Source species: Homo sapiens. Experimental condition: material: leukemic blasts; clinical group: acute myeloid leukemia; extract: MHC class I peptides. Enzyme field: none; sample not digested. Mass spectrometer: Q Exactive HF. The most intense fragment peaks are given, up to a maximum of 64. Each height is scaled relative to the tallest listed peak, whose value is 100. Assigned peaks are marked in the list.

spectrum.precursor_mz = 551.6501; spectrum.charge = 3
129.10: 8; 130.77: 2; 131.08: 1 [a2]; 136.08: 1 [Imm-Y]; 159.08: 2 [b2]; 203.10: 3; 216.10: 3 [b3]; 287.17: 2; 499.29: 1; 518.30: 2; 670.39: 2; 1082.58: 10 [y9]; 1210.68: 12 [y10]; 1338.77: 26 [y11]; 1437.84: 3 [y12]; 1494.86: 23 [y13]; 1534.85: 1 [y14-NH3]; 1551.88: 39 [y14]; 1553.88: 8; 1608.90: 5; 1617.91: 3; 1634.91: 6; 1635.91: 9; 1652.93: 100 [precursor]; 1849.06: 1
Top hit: TGGVKKPHRYRPGTV (confidence 90%)
Chemical formula: C73H121N25O19
Calculated mass: 1651.9271 Da
Precursor error: +0.9 ppm
Share of listed intensity explained: 81%
Backbone bonds with an ion: 6 of 14
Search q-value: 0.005
Order not fixed by the main ion series: P7-V15